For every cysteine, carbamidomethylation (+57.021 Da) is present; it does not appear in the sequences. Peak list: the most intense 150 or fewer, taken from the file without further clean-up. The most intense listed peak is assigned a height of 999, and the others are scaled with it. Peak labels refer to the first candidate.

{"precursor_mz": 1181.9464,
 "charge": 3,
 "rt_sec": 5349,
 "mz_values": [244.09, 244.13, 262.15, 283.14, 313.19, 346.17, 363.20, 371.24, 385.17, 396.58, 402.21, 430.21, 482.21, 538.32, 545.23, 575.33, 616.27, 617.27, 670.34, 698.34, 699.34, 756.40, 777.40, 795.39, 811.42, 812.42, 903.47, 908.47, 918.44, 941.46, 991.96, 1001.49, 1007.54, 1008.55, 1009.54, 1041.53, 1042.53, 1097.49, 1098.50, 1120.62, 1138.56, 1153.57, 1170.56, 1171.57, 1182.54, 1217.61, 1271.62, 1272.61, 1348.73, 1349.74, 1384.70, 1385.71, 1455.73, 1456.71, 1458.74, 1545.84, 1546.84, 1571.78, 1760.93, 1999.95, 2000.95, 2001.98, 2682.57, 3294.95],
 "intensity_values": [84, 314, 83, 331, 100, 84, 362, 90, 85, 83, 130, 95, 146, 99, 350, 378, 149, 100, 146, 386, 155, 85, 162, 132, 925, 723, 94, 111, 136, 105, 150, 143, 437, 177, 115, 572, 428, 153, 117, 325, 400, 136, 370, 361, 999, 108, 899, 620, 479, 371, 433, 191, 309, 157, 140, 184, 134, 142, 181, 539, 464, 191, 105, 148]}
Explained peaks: 363.20 = y3 +STR; 777.40 = y7; 1041.53 = y9 +TY; 1170.56 = y10 +E; 1271.62 = y11 +T; 1384.70 = y12 +L; 1455.73 = y13 +A; 1999.95 = y18; 698.34 = b5; 811.42 = b6 +L; 908.47 = b7 +P; 1007.54 = b8 +V; 1120.62 = b9 +I; 1348.73 = b11 +VE; 346.17 = y3-NH3; 991.96 = y18-NH3 2+; 670.34 = a5; 283.14 = int(PAN); 430.21 = int(PANF); 538.32 = int(PVIVE); 545.23 = int(PANFD); 616.27 = int(PANFDA); 617.27 = int(PANFDA) isotope; 699.34 = b5 isotope; 812.42 = b6 isotope; 1008.55 = b8 isotope; 1042.53 = y9 isotope; 1171.57 = y10 isotope; 1349.74 = b11 isotope; 1385.71 = y12 isotope; 2000.95 = y18 isotope
Peptide candidates:
* FLNHWLPVIVEPVPANFDALTETYSDVISTR (90%)
Chemical formula: C165H247N39O48
Calculated monoisotopic mass: 3542.8086 Da
Precursor mass error: +2.5 ppm
Bond coverage: 14 of 30
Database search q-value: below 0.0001
Protein: Methyltransferase FkbM domain-containing protein (PHATRDRAFT_35135, B7FXN6)
Position in protein: 172-202

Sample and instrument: The biological source of the sample is Phaeodactylum tricornutum. Recorded for this sample: material: cells. Digest: trypsin. Instrument for these spectra: Q Exactive Plus.